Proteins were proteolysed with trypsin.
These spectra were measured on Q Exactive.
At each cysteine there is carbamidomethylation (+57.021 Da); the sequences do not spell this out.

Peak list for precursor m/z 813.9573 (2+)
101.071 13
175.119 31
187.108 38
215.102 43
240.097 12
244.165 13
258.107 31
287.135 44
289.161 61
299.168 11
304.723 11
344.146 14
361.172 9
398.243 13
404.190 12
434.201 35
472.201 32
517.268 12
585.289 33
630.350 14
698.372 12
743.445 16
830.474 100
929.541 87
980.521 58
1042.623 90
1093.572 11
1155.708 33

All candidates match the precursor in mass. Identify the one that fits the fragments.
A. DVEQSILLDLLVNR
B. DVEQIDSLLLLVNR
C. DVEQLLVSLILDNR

Select C (DVEQLLVSLILDNR). How many b and y ions does each candidate match? 6 for A, 8 for B and 15 for C.

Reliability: near certain
Fragment assignments: y1+ 175.119, y2+ 289.161, y3+ 404.190, y4+ 517.268, y5+ 630.350, y6+ 743.445, y7+ 830.474, y8+ 929.541, y9+ 1042.623, y10+ 1155.708, b2+ 215.102, b3+ 344.146, b4+ 472.201, b5+ 585.289, b6+ 698.372, b9-NH3+ 980.521, a2+ 187.108, int. EQ-H2O 240.097, int. EQ 258.107, imm(Q) 101.071